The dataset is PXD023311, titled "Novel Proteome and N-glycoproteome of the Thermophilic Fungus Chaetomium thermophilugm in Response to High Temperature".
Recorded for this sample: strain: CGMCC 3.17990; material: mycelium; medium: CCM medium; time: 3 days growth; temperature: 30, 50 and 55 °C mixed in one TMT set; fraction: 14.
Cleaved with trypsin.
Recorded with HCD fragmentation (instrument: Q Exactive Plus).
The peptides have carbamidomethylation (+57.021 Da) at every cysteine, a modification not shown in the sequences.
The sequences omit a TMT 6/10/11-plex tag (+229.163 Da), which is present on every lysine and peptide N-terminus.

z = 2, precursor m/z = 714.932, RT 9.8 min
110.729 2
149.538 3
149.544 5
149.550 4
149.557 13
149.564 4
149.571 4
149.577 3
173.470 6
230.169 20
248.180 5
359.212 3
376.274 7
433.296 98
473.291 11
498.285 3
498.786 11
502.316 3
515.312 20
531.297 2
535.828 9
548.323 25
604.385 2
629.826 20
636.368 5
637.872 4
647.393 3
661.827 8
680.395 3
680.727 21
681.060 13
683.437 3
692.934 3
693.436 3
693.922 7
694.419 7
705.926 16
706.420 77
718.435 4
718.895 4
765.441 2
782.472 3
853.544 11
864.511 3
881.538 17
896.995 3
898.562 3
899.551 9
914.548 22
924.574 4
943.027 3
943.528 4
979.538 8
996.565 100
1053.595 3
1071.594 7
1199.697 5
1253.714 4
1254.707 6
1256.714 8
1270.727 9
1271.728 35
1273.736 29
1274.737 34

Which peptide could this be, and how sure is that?
#1 ERPVAVN[+0.9840]GK (prob. 99%)

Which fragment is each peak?
230.169  tag ion
359.212  b1
376.274  y1
433.296  y2
498.285  b2-NH3
498.786  b7++
515.312  b2
531.297  y3-NH3
535.828  y8++
548.323  y3
647.393  y4
705.926  p-H2O++
706.420  p-NH3++
718.435  y5
765.441  b5-NH3
782.472  b5
853.544  a6
864.511  b6-NH3
881.538  b6
914.548  y7
979.538  b7-NH3
996.565  b7
1053.595  b8

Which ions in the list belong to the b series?
b1, b2, b5, b6, b7 and b8.

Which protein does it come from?
dihydrolipoyllysine-residue succinyltransferase (CTHT_0048180, G0SAX9, Chaetomium thermophilum), residues 370 to 378.

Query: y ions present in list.
y1, y2, y3, y4, y5, y7 and y8.